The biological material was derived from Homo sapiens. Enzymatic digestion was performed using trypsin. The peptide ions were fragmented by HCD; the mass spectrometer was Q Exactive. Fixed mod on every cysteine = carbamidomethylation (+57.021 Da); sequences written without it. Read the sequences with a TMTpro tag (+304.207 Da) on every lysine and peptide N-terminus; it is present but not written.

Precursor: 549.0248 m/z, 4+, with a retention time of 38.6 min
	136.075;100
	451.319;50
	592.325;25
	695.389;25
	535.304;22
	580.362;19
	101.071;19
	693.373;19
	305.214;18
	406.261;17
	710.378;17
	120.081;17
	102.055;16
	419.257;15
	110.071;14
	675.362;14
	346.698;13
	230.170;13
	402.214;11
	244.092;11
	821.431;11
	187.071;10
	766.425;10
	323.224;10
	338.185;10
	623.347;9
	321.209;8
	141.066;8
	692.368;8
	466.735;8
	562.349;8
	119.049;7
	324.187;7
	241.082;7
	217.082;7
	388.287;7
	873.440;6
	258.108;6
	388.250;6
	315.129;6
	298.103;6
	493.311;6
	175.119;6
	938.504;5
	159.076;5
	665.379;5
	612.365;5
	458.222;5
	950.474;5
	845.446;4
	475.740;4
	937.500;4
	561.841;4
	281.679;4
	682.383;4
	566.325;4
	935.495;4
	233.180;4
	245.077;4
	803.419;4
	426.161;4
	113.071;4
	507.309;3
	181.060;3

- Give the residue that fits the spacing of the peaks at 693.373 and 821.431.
  The residue matching the gap of 128.058 is glutamine (Q), residue mass 128.059.

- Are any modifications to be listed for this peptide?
  None.

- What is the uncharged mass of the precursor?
  The value is 2192.070 Da, the product of (m/z − 1.00728) and 4.

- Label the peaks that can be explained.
  451.319: y1
580.362: y2
695.389: y3
766.425: y4
406.261: b1
535.304: b2
592.325: b3
693.373: b4
821.431: b5
950.474: b6
562.349: y2-18
281.679: y2-18^2+
675.362: b4-18
803.419: b5-18
507.309: a2
665.379: a4
141.066: int GT-18
159.076: int GT
187.071: int EG
217.082: int DE-28
244.092: int DQ
245.077: int DE
258.108: int QE
315.129: int ADQ
101.071: imm(Q)
102.055: imm(E)
136.075: imm(Y)
305.214: tag ion

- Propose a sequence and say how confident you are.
  - TEGTQEADQYADEK (very high, 99%)

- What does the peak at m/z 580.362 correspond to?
  m/z 580.362 = y2; the last 2 residues (EK), charge 1+.